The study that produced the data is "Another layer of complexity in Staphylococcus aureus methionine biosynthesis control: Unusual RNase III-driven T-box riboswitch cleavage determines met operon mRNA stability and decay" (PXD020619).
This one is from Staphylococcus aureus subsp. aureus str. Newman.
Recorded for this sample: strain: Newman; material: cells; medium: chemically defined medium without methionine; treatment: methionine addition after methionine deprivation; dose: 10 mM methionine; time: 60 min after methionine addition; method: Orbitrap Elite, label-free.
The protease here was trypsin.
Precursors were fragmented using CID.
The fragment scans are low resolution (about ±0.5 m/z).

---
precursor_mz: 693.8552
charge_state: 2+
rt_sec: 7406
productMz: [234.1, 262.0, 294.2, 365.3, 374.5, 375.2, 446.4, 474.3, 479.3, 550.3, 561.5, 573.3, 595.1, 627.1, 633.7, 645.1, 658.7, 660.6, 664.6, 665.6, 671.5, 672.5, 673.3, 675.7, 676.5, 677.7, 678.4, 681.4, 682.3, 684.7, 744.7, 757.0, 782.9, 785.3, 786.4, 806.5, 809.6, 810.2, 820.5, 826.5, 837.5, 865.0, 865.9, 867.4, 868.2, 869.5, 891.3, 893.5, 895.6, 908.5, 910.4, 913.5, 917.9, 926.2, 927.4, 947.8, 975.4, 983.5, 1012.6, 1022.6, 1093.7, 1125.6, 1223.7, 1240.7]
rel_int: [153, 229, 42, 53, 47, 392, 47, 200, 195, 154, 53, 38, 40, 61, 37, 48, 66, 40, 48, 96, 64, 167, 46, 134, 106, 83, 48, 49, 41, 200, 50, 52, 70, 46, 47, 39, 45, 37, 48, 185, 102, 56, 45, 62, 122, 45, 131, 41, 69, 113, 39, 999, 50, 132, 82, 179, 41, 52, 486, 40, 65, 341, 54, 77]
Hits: {"(cam)-GFLVSEFANAFK": "70%", "anything else": "30%"}
Neutral mass: 1385.696 Da
Fragment ions: 234.1 a2+, 262.0 b2+, 294.2 y2+, 365.3 y3+, 375.2 b3+, 446.4 a4+, 474.3 b4+, 479.3 y4+, 550.3 y5+, 561.5 b5+, 672.5 b6-H2O+, 673.3 b6-H2O+ 13C, 684.7 p-H2O++, 826.5 y7+, 837.5 b7+, 908.5 b8+, 913.5 y8+, 1012.6 y9+, 1022.6 b9+, 1093.7 b10+, 1125.6 y10+, 1223.7 b11-NH3+, 1240.7 b11+